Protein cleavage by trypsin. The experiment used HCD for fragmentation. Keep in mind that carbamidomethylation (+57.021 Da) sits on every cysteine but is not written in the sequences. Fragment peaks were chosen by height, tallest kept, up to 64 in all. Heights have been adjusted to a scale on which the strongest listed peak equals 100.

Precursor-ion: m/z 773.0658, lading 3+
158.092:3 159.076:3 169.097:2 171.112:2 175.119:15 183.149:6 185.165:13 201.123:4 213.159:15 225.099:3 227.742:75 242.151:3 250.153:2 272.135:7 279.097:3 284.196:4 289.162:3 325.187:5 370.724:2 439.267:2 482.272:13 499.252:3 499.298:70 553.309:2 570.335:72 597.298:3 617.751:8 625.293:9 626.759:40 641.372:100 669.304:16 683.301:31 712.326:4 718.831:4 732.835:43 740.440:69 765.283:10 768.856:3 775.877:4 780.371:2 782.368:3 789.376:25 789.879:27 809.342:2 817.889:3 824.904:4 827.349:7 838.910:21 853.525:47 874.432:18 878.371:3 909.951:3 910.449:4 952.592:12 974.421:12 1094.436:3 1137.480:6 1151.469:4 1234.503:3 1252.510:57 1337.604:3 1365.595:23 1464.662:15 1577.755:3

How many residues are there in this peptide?
21 residues long.

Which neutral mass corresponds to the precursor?
2316.176 Da, calculated as (m/z − 1.00728) × 3.

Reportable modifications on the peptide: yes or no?
No, nothing to report.

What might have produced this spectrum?
TGSEIHSDFYDIVLVAAPLNR (99%)

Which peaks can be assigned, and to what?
{"y1": 175.119, "y2": 289.162, "y4": 499.298, "y4(2+)": 250.153, "y5": 570.335, "y6": 641.372, "y7": 740.440, "y7(2+)": 370.724, "y8": 853.525, "y9": 952.592, "b2": 159.076, "b6": 625.293, "b7": 712.326, "b8": 827.349, "b9": 974.421, "b10": 1137.480, "b11": 1252.510, "b11(2+)": 626.759, "b12": 1365.595, "b12(2+)": 683.301, "b13": 1464.662, "b13(2+)": 732.835, "b14": 1577.755, "b14(2+)": 789.376, "b15(2+)": 838.910, "b16(2+)": 874.432, "b17(2+)": 909.951, "y1-17": 158.092, "y2-17": 272.135, "y4-17": 482.272, "y5-17": 553.309, "b8-18": 809.342, "b11-18": 1234.503, "b11-18(2+)": 617.751, "b14-18(2+)": 780.371, "a6": 597.298, "a12": 1337.604, "AP internal": 169.097, "VA internal": 171.112, "IV-28 internal": 185.165, "IV internal": 213.159, "HS internal": 225.099, "VAA internal": 242.151, "YD internal": 279.097, "LVA internal": 284.196, "PLN internal": 325.187, "b14(2+) iso1": 789.879, "b17(2+) iso1": 910.449}

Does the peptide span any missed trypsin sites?
It has none.

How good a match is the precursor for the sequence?
Using the theoretical m/z of 773.0656, one obtains an error of +0.2 ppm.

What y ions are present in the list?
y1, y2, y4, y5, y6, y7, y8 and y9.